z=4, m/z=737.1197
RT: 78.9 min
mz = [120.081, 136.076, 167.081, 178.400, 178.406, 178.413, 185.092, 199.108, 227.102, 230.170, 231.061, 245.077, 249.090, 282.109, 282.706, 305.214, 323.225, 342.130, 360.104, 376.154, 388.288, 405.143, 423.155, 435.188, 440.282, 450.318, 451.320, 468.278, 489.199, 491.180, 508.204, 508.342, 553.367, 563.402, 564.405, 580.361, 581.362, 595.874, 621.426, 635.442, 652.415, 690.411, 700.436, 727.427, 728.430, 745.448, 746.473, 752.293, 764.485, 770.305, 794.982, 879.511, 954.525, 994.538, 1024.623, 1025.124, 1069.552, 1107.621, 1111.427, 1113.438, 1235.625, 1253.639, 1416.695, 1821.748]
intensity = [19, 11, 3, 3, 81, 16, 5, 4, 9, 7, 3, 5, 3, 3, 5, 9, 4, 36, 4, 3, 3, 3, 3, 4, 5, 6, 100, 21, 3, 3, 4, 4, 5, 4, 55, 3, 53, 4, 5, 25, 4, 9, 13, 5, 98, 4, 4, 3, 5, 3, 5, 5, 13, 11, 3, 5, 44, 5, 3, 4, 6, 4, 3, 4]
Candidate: (tmtpro)-YLFPEDPSYSSTM(ox)IDDEALK(tmtpro) (almost certain)
Mods: a TMTpro tag on the N-terminus, oxidation on M13 and a TMTpro tag on K20 | Molecular formula: C120[13C]14H203N23[15N]4O44S | Precursor mass error: -1.8 ppm | Cleavages seen: 14 of 19 | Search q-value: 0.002 | Source protein: 5'-AMP-activated protein kinase catalytic subunit alpha-1 (PRKAA1, Q13131) | Organism: Homo sapiens | Order taken from the database: P4-E5, P7-S8, S10-M13
Ion assignments: F immonium at 120.08; Y immonium at 136.08; PS-H2O internal at 167.08; PS internal at 185.09; PE-CO internal at 199.11; PE internal at 227.10; DD internal at 231.06; ED internal at 245.08; TM(ox) internal at 249.09; y2++ at 282.71; cleaved tag at 305.21; PED internal at 342.13; DDE internal at 360.10; M(ox)ID internal at 376.15; SSTM(ox) internal at 423.16; PSYS internal at 435.19; a1 at 440.28; y1 at 451.32; b1 at 468.28; FPED internal at 489.20; M(ox)IDD internal at 491.18; a2 at 553.37; y2 at 564.41; b2 at 581.36; y3 at 635.44; a3 at 700.44; b3 at 728.43; y4-H2O at 746.47; y4 at 764.49; y5 at 879.51; b5 at 954.53; y6 at 994.54; b6 at 1069.55; y7 at 1107.62; b8-H2O at 1235.63; b8 at 1253.64; b9 at 1416.70

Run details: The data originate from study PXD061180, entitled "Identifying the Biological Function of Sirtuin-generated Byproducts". The sample derives from Homo sapiens. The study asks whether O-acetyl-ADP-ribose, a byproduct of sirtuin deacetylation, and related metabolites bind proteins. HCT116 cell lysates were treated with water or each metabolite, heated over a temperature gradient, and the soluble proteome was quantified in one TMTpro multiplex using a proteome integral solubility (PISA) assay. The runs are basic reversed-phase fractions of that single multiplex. Experimental condition: strain: HCT116; material: cell lysate; extract: soluble fraction after 48-58 °C heat gradient; multiplexed treatments: water control, O-acetyl-ADP-ribose, ADP-ribose, nicotinamide, NAD, AMP (1 mM each). The digesting enzyme was trypsin. The spectra come from Orbitrap Fusion Lumos, and fragmentation was by HCD.